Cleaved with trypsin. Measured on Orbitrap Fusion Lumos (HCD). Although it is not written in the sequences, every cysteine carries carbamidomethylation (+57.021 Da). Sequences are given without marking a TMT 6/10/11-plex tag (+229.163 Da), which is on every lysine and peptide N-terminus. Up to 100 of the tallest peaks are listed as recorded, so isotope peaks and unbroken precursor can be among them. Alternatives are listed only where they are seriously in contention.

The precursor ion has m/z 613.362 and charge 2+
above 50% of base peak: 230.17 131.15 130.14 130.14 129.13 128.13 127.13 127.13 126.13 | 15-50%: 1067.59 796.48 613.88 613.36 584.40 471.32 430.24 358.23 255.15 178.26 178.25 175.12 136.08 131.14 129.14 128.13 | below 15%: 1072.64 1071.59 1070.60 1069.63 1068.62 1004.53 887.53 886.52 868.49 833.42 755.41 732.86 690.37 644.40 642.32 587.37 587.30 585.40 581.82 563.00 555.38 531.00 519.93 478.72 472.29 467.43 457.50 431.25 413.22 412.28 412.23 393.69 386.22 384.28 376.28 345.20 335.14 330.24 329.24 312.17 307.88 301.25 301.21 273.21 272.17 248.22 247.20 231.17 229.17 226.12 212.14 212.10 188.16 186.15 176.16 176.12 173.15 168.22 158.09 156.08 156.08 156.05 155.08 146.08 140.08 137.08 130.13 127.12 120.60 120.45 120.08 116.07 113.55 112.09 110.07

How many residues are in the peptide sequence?
Length: 9 residues.

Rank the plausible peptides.
QIIPDGTPR (99%)

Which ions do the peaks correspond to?
m/z 175.12: y1
m/z 272.17: y2
m/z 430.24: y4
m/z 642.32: y6
m/z 755.41: y7
m/z 868.49: y8
m/z 358.23: b1
m/z 471.32: b2
m/z 584.40: b3
m/z 796.48: b5
m/z 158.09: y1-17
m/z 255.15: y2-17
m/z 412.23: y4-18
m/z 413.22: y4-17
m/z 330.24: a1
m/z 613.36: prec^2+
m/z 112.09: immonium R-17
m/z 230.17: tag ion
m/z 126.13: reporter
m/z 127.12: reporter
m/z 127.13: reporter
m/z 127.13: reporter
m/z 128.13: reporter
m/z 128.13: reporter
m/z 129.13: reporter
m/z 129.14: reporter
m/z 130.13: reporter
m/z 130.14: reporter
m/z 130.14: reporter
m/z 131.14: reporter
m/z 131.15: reporter
m/z 176.12: y1 M+1
m/z 231.17: tag ion M+1
m/z 431.25: y4 M+1

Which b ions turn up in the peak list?
b1, b2, b3 and b5.

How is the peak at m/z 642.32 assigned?
For m/z 642.32, the assignment is y6: the last 6 residues (PDGTPR), charge 1+.